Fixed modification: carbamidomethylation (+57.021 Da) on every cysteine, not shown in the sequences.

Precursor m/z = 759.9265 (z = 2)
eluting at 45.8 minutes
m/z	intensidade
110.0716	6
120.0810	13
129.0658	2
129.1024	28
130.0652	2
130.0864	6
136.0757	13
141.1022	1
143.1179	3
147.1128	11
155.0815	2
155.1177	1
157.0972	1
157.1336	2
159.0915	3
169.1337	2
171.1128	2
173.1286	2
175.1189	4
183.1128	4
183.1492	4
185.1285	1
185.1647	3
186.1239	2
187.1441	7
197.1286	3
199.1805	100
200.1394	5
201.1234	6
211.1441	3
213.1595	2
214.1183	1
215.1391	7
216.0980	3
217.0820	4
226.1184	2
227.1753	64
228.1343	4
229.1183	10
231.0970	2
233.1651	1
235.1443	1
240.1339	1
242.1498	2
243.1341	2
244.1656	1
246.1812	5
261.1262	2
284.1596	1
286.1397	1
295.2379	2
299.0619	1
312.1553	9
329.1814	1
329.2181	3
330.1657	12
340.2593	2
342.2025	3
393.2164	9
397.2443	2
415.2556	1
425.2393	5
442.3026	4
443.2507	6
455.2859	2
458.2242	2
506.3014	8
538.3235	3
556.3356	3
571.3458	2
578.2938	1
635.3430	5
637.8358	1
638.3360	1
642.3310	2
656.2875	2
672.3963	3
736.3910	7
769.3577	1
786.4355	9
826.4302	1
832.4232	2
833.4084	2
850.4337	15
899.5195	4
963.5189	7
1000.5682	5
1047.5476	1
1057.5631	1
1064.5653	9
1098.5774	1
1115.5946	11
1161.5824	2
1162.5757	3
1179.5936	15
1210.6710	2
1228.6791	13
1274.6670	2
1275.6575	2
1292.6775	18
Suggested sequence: IIIDTLNTELM(+15.99)VK
How sure: secure
Could also be: none
PTMs: oxidation on M11
Matched intensity: 81%
Bonds covered: 11 of 12
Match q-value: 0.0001
Neutral mass: 1517.838 Da
Residues whose order the peaks leave open: none
Peak annotations: 129.1024 [y1-H2O]; 130.0864 [y1-NH3]; 147.1128 [y1]; 187.1441 [int(TL-CO)]; 197.1286 [int(TL-H2O)]; 199.1805 [a2]; 200.1394 [int(LN-CO)]; 201.1234 [int(ID-CO)]; 215.1391 [int(TL)]; 216.0980 [int(NT)]; 217.0820 [int(DT)]; 227.1753 [b2]; 228.1343 [int(LN)]; 229.1183 [int(ID)]; 231.0970 [int(TE)]; 243.1341 [int(EL)]; 246.1812 [y2]; 261.1262 [int(LM(+15.99))]; 312.1553 [int(IDT-H2O)]; 329.1814 [int(TLN)]; 329.2181 [y3-CH4SO]; 330.1657 [int(IDT)]; 340.2593 [b3]; 342.2025 [int(IID)]; 393.2164 [y3]; 442.3026 [y4-CH4SO]; 443.2507 [int(IIDT)]; 455.2859 [b4]; 458.2242 [int(LNTE)]; 506.3014 [y4]; 538.3235 [b5-H2O]; 556.3356 [b5]; 571.3458 [y5-CH4SO]; 635.3430 [y5]; 637.8358 [y11-H2O++]; 638.3360 [y11-H2O++ 13C]; 672.3963 [y6-CH4SO]; 736.3910 [y6]; 786.4355 [y7-CH4SO]; 832.4232 [y7-H2O]; 833.4084 [y7-NH3]; 850.4337 [y7]; 899.5195 [y8-CH4SO]; 963.5189 [y8]; 1000.5682 [y9-CH4SO]; 1047.5476 [y9-NH3]; 1064.5653 [y9]; 1115.5946 [y10-CH4SO]; 1161.5824 [y10-H2O]; 1162.5757 [y10-NH3]; 1179.5936 [y10]; 1228.6791 [y11-CH4SO]; 1274.6670 [y11-H2O]; 1275.6575 [y11-NH3]; 1292.6775 [y11]

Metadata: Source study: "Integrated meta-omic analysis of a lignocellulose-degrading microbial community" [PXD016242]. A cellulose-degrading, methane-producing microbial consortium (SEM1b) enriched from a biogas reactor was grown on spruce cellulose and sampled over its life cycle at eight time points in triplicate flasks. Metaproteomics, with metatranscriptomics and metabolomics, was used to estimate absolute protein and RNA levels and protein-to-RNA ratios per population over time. Sample conditions: organism: SEM1b microbial consortium (Ruminiclostridium thermocellum, Coprothermobacter proteolyticus, Methanothermobacter thermautotrophicus and others); material: cells from culture; medium: spruce cellulose medium; time: 23 h. For digestion, trypsin was used. Recorded with HCD fragmentation (instrument: Q Exactive).